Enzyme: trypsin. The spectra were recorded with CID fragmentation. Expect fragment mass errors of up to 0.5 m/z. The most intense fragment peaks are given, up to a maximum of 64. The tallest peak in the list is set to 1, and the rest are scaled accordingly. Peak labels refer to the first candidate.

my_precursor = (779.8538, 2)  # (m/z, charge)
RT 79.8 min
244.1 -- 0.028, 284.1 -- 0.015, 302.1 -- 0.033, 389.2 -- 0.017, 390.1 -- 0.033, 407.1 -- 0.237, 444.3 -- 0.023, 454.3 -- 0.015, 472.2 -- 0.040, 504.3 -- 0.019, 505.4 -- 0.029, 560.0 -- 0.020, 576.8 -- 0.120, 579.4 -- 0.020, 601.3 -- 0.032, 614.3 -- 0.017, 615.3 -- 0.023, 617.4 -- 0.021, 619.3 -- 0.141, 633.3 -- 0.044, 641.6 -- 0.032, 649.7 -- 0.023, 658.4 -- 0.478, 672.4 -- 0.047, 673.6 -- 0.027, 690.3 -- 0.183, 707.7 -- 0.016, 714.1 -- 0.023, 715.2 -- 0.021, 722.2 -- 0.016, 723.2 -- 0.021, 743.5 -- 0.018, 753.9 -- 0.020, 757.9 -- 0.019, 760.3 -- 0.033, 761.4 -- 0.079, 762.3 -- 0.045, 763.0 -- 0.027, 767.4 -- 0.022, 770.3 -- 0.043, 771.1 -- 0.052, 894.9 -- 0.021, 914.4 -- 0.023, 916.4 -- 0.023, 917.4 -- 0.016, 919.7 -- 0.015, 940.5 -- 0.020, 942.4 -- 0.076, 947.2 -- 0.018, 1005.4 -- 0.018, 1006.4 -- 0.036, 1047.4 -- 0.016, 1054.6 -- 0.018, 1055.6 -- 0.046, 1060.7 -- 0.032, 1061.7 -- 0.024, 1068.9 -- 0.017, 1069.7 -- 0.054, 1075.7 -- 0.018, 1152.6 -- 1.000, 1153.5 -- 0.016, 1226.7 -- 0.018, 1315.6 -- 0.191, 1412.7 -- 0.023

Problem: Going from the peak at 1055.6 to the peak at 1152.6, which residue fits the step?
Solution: Difference 97.0, in line with proline (P) (residue mass 97.1).

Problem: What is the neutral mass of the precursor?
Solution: In daltons, 1557.693, from (m/z − 1.00728) × 2.

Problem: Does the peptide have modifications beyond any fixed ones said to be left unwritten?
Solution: Yes: carbamidomethylation on C6.

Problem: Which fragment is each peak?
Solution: 244.1: b2; 390.1: b3-17; 407.1: b3; 505.4: y4; 576.8: y9^2; 601.3: y5-18; 617.4: b5; 619.3: y5; 658.4: y10^2; 760.3: b6-17; 940.5: b7; 942.4: y7; 1055.6: y8; 1152.6: y9; 1153.5: y9 iso1; 1315.6: y10; 1412.7: b11

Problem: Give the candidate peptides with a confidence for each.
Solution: NEYPLC[Carbamidomethyl]YNTAWK 99%

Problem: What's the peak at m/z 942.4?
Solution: The ion at m/z 942.4 is y7, corresponding to the last 7 residues (CYNTAWK), charge 1+.

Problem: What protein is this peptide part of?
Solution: PtsGHI operon antiterminator (glcT, O31691), residues 237 to 248.

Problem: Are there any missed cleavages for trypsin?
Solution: None were missed.